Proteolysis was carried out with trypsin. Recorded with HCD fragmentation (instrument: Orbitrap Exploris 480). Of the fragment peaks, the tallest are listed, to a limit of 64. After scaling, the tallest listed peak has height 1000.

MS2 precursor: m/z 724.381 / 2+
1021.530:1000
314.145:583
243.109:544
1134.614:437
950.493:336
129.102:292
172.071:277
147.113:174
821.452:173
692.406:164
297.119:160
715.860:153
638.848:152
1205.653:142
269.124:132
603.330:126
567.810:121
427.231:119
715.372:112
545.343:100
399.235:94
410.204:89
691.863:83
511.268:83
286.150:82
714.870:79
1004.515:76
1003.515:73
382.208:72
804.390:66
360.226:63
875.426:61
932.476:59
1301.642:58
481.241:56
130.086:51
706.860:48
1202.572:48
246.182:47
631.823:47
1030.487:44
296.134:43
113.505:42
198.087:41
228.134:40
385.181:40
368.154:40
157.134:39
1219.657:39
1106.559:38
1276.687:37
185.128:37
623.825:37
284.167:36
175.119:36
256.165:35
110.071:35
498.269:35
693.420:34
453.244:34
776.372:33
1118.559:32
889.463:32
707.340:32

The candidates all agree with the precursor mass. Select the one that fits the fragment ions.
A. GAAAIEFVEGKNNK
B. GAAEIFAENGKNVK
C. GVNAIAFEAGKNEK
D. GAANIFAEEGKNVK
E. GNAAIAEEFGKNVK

E (GNAAIAEEFGKNVK). The matched b and y ions number 2 for A, 6 for B, 2 for C, 12 for D and 22 for E.

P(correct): 99%
Fragment ions: y1 at 147.113; y2 at 246.182; y3 at 360.226; y5 at 545.343; y6 at 692.406; y7 at 821.452; y8 at 950.493; y9 at 1021.530; y9^2 at 511.268; y10 at 1134.614; y10^2 at 567.810; y11 at 1205.653; y11^2 at 603.330; y12 at 1276.687; y12^2 at 638.848; b2 at 172.071; b3 at 243.109; b4 at 314.145; b5 at 427.231; b6 at 498.269; b12 at 1202.572; b13 at 1301.642; y1-H2O at 129.102; y1-NH3 at 130.086; y8-H2O at 932.476; y9-H2O at 1003.515; b4-H2O at 296.134; b4-NH3 at 297.119; b5-NH3 at 410.204; b6-NH3 at 481.241; a4 at 286.150; a5 at 399.235; p-H2O^2 at 715.372; p-NH3^2 at 715.860; internal AI-CO at 157.134; internal AI at 185.128; internal AAI at 256.165; y9-H2O 13C at 1004.515